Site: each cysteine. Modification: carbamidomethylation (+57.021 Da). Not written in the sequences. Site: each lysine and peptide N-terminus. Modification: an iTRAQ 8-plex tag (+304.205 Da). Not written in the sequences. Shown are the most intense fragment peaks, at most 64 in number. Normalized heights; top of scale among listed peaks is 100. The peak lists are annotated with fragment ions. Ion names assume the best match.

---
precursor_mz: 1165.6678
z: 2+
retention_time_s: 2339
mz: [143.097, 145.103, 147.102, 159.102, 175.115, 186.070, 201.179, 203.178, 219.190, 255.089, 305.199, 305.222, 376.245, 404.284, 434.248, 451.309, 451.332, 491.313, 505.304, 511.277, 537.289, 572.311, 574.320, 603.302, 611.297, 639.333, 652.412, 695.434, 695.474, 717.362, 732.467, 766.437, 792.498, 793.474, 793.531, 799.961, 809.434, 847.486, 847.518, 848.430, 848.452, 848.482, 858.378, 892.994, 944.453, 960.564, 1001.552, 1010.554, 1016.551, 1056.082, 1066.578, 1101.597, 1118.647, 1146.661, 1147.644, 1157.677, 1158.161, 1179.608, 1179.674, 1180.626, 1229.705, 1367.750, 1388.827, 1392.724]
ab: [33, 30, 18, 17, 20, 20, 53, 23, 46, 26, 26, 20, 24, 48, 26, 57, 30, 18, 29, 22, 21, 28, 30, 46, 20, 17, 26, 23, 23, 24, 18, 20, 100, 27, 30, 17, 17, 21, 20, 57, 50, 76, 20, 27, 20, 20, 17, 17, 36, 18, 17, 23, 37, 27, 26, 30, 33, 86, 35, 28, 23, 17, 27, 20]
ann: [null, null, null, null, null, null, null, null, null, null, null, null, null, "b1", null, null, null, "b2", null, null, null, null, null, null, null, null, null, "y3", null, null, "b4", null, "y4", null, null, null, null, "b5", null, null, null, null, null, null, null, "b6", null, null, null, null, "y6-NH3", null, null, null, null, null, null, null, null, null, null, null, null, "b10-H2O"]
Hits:
1. VSLQDLADTYQPPFK (prob. 90%)
Modifications: only the fixed ones
Theoretical neutral mass: 2329.2779 Da
Precursor error: +18.5 ppm
Matched intensity: 15%
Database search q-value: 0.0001
Neutral mass: 2329.321 Da
Stretches of unproven order: L3-Q4, A7-Q11, P13-K15

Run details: Source species: Arachis hypogaea. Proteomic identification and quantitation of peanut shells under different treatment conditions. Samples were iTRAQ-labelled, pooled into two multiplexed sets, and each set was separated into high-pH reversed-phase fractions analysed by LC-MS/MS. Recorded for this sample: run type: fraction series; material: shell; extract: high-pH reversed-phase peptide fraction; itraq channels: mixed treatment conditions. The protein sample was treated with trypsin for digestion. The peptides were measured on TripleTOF 5600.